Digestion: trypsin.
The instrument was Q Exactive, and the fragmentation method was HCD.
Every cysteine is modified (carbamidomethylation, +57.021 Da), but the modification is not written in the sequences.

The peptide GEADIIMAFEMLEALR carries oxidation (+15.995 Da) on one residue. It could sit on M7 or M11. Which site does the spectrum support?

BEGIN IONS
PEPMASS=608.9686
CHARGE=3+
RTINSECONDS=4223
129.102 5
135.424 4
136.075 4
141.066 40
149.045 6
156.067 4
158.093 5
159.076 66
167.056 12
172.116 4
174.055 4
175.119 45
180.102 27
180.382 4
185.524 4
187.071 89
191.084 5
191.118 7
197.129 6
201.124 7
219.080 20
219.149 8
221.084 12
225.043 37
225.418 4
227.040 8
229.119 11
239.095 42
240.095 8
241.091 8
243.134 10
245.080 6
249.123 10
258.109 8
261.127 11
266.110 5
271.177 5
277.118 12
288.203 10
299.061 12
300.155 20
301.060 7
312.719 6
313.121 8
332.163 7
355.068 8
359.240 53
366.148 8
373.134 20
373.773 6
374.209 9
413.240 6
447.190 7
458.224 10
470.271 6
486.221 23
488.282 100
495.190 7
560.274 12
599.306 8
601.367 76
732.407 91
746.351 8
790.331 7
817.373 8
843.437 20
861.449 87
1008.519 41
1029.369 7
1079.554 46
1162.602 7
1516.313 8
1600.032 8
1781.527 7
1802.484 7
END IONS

The residue carrying it is M7: GEADIIM[Oxidation]AFEMLEALR. The assignment to M7 agrees with y6 at 732.407, y7 at 861.449 and y9 at 1079.554, while the assignment to M11 does not.

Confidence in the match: secure
Identified fragments:
175.119,y1
288.203,y2
359.240,y3
488.282,y4
601.367,y5
732.407,y6
861.449,y7
1008.519,y8
1079.554,y9
187.071,b2
258.109,b3
373.134,b4
486.221,b5
599.306,b6
817.373,b8
158.093,y1-NH3
271.177,y2-NH3
470.271,y4-H2O
843.437,y7-H2O
240.095,b3-H2O
159.076,a2
458.224,a5
191.084,int(M[Oxidation]A-CO)
201.124,int(DI-CO)
219.080,int(M[Oxidation]A)
229.119,int(DI)
243.134,int(LE)
249.123,int(FE-CO)
261.127,int(IM[Oxidation])
277.118,int(FE)
300.155,int(ADI)
332.163,int(IM[Oxidation]A)
366.148,int(M[Oxidation]AF)
374.209,int(IIM[Oxidation])
413.240,int(ADII)
495.190,int(M[Oxidation]AFE)